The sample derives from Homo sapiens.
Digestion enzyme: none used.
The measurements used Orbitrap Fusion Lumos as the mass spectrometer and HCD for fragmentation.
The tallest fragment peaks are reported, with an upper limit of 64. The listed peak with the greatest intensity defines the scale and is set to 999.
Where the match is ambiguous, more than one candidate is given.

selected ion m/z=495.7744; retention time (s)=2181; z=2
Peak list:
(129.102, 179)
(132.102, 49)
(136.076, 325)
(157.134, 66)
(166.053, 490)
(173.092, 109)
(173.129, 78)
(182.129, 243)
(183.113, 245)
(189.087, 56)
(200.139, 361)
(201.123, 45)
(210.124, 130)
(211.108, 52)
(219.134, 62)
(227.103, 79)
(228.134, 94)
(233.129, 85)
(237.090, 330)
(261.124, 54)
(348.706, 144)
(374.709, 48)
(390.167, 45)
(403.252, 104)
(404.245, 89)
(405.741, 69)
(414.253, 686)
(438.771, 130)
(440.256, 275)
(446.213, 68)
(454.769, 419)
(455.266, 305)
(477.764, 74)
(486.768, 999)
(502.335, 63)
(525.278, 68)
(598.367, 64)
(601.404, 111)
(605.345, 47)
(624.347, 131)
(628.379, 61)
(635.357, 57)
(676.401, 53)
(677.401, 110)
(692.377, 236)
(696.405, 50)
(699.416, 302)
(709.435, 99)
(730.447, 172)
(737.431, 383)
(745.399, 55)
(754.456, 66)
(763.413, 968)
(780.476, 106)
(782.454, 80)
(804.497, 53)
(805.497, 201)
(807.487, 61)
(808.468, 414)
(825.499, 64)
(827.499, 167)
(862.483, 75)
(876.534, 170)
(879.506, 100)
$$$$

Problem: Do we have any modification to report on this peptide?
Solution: Yes - oxidation on M9.

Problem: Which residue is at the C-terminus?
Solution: It is methionine (M).

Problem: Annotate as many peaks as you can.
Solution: 166.05: y1 | 173.09: y2-CH4SO | 200.14: a2 | 210.12: b2-H2O | 211.11: b2-NH3 | 228.13: b2 | 237.09: y2 | 404.25: b8-H2O++ | 486.77: p-H2O++ | 525.28: b5-NH3 | 605.35: y5 | 624.35: b6-NH3 | 628.38: y6-CH4SO | 692.38: y6 | 699.42: y7-CH4SO | 737.43: b7-NH3 | 745.40: y7-H2O | 754.46: b7 | 763.41: y7 | 807.49: b8-H2O | 808.47: b8-NH3 | 825.50: b8 | 862.48: y8

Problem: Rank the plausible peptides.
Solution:
  QVASRVLAM(+15.99) - 99%

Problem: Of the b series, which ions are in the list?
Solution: b2, b7 and b8.